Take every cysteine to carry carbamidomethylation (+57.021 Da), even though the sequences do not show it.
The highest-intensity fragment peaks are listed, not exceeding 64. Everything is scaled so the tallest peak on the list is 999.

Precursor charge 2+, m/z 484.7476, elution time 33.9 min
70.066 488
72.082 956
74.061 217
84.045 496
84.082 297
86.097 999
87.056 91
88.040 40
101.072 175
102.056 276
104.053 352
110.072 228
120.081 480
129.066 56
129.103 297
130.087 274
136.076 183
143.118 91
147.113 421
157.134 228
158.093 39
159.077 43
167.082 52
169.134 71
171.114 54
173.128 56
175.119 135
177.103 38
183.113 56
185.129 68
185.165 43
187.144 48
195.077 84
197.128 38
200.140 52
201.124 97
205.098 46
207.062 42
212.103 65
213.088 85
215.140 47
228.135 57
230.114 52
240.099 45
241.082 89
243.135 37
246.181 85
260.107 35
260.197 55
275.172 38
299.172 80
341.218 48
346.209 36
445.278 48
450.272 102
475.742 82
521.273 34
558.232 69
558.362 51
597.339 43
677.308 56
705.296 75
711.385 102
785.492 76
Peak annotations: 147.11 y1 | 246.18 y2 | 450.27 y4 | 597.34 y5 | 299.17 y5++ | 711.39 y7 | 129.10 y1-H2O | 130.09 y1-NH3 | 240.10 b2-H2O | 241.08 b2-NH3 | 558.23 b6-H2O | 705.30 b7-H2O | 101.07 a1 | 230.11 a2 | 475.74 parent-H2O++ | 72.08 imm V | 84.05 imm E-H2O | 84.08 imm K-NH3 | 102.06 imm E | 120.08 imm F
Peptide call: QEGGFGFVK
Confidence in the match: 99%
Next best: none
PTMs: none
Elemental formula: C45H65N11O13
Monoisotopic mass: 967.4763 Da
Measured neutral mass: 967.481 Da
Stretches of unproven order: Q1-E2, G6-F7

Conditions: Digestion enzyme: trypsin. Ions fragmented via HCD.